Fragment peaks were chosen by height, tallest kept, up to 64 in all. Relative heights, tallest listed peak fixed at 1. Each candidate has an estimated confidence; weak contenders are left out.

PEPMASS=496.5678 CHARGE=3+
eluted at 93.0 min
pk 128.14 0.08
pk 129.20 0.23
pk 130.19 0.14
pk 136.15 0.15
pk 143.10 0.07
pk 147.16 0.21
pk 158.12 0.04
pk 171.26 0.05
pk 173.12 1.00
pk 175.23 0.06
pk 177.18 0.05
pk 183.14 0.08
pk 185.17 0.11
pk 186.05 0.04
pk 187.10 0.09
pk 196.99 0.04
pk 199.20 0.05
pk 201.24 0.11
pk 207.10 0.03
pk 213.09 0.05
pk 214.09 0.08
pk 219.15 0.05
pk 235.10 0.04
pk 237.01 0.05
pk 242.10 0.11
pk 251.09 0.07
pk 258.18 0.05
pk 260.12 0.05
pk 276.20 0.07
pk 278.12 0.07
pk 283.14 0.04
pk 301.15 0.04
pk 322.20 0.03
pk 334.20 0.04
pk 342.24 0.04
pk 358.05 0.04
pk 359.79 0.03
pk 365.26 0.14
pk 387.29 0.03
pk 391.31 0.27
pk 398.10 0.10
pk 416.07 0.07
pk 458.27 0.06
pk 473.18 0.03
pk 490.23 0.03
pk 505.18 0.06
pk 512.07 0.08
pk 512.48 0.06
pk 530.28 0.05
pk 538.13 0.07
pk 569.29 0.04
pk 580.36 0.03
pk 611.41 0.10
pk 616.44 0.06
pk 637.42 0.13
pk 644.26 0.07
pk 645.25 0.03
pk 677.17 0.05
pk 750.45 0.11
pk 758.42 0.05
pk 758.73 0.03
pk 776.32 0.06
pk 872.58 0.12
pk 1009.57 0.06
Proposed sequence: SLDYHNFVFSMK 99%
Calculated monoisotopic mass: 1486.6915 Da
Precursor mass error: -6.7 ppm
Intensity explained: 43%
Cleavages seen: 9 of 11
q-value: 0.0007
Assigned peaks: {"y1 +K": 147.16, "y2 +M": 278.12, "y3 +S": 365.26, "y4 +F": 512.07, "y5 +V": 611.41, "y6 +F": 758.42, "y7 +N": 872.58, "y8 +H": 1009.57, "b2 +SL": 201.24, "b5 +DYH": 616.44, "y1-H2O": 129.20, "a2": 173.12, "Imm-Y": 136.15}

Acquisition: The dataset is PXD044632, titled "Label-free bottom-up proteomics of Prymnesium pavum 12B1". Taxonomy: Prymnesium parvum. Sample conditions: strain: 12B1; material: lyophilized cell pellet; extract: tryptic peptides (urea/SDS lysate). Protease: trypsin. Fragmentation: HCD; instrument: Orbitrap Fusion. Fragment masses are of low resolution, good to about 0.5 m/z.